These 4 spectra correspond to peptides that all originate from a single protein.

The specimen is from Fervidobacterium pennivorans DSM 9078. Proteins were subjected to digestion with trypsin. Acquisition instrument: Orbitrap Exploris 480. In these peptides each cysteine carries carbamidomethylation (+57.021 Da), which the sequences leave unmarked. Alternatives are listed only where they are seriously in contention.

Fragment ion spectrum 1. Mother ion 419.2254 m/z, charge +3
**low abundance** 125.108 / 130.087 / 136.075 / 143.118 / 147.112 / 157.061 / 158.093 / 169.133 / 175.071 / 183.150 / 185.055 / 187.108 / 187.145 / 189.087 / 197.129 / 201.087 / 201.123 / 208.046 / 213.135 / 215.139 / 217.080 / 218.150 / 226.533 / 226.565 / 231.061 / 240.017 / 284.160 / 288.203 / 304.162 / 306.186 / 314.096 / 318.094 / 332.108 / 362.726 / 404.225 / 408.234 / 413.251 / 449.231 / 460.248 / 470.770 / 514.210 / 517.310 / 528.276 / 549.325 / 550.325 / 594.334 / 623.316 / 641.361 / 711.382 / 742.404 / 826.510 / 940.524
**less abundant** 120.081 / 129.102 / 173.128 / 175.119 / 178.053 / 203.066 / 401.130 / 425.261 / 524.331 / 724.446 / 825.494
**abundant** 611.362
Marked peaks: 175.119 -> y1, 288.203 -> y2, 425.261 -> y3, 213.135 -> y3^2+, 524.331 -> y4, 611.362 -> y5, 306.186 -> y5^2+, 724.446 -> y6, 362.726 -> y6^2+, 825.494 -> y7, 413.251 -> y7^2+, 940.524 -> y8, 470.770 -> y8^2+, 528.276 -> y9^2+, 201.123 -> b2, 158.093 -> y1-17, 408.234 -> y3-17, 594.334 -> y5-17, 514.210 -> b5-18, 173.128 -> a2, 175.071 -> SD-28 internal, 185.055 -> SD-18 internal, 187.108 -> SV internal, 187.145 -> TI-28 internal, 189.087 -> DT-28 internal, 197.129 -> TI-18 internal, 203.066 -> SD internal, 215.139 -> TI internal, 217.080 -> DT internal, 231.061 -> DD internal, 314.096 -> DDT-18 internal, 318.094 -> SDD internal, 332.108 -> DDT internal
Putative IDs:
  LSDDTISVHLR [99%]

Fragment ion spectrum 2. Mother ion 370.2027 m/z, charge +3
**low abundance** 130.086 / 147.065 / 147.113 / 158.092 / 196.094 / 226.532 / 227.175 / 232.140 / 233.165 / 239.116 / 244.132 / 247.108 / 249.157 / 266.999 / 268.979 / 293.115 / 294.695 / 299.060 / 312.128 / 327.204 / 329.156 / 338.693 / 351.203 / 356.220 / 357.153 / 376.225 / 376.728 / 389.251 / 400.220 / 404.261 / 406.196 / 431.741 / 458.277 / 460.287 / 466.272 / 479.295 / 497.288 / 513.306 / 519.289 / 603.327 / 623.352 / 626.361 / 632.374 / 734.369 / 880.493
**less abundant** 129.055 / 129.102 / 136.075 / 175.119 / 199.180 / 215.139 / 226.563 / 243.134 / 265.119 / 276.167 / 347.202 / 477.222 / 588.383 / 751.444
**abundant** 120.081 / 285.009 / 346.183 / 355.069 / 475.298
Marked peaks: 175.119 -> y1, 232.140 -> y2, 346.183 -> y3, 477.222 -> y4, 239.116 -> y4^2+, 734.369 -> y7, 276.167 -> b2, 519.289 -> b5, 632.374 -> b6, 158.092 -> y1-17, 329.156 -> y3-17, 120.081 -> imm(F)
Putative IDs:
  FKVSGLMNGR [99%]
Probable co-eluting peptide: ILEYLATRK, 3+, precursor 369.56. Ions: 147.113 -> y1, 227.175 -> b2, 356.220 -> b3, 404.261 -> y3, 475.298 -> y4, 588.383 -> y5, 751.444 -> y6

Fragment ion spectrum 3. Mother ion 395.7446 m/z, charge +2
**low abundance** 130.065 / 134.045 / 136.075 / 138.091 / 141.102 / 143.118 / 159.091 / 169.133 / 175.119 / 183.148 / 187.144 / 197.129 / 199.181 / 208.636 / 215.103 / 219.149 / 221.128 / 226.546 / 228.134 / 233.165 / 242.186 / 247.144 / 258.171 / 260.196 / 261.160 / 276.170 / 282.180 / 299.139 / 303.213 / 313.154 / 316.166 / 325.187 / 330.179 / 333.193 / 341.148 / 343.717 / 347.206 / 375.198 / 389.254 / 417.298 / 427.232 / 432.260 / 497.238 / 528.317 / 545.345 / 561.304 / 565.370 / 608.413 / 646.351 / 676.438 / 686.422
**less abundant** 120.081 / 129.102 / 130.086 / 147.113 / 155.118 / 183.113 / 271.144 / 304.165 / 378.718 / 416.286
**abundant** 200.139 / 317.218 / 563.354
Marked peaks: 147.113 -> y1, 260.196 -> y2, 317.218 -> y3, 416.286 -> y4, 563.354 -> y5, 282.180 -> y5^2+, 676.438 -> y6, 228.134 -> b2, 375.198 -> b3, 129.102 -> y1-18, 130.086 -> y1-17, 242.186 -> y2-18, 200.139 -> a2, 347.206 -> a3, 219.149 -> FV-28 internal, 233.165 -> LF-28 internal, 247.144 -> FV internal, 261.160 -> LF internal, 304.165 -> FVG internal, 120.081 -> imm(F)
Putative IDs:
  NLFVGLK [99%]

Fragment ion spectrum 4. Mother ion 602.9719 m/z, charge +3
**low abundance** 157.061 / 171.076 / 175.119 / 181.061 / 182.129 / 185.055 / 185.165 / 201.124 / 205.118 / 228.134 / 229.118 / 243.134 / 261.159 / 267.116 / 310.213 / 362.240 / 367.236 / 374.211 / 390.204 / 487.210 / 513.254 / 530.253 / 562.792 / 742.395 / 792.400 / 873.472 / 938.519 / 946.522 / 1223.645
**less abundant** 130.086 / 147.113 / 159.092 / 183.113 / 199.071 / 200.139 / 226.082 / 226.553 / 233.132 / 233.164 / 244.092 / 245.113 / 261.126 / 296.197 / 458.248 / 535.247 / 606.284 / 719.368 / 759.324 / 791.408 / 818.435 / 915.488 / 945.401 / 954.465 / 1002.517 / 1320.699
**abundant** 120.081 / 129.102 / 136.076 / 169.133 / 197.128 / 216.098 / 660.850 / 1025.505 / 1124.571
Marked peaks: 147.113 -> y1, 362.240 -> y3, 791.408 -> y6, 954.465 -> y7, 1025.505 -> y8, 513.254 -> y8^2+, 1124.571 -> y9, 562.792 -> y9^2+, 1223.645 -> y10, 1320.699 -> y11, 660.850 -> y11^2+, 244.092 -> b2, 487.210 -> b5, 129.102 -> y1-18, 130.086 -> y1-17, 226.082 -> b2-18, 216.098 -> a2, 296.197 -> VPV internal, 367.236 -> PVVA internal, 136.076 -> imm(Y), 159.092 -> imm(W)
Putative IDs:
  NESGVPVVAYENWSKK [99%]
Probable co-eluting peptide: SGFPVLAGESSR, 2+, precursor 603.81. Ions: 175.119 -> y1, 535.247 -> y5, 606.284 -> y6, 719.368 -> y7, 818.435 -> y8, 915.488 -> y9

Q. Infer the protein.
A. Alpha-galactosidase (Ferpe_0846, H9UBR9).

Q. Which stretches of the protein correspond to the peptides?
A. LSDDTISVHLR (130-140), NESGVPVVAYENWSKK (283-298), NLFVGLK (315-321), FKVSGLMNGR (490-499).

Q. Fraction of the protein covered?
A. 8% (44 of 554 residues).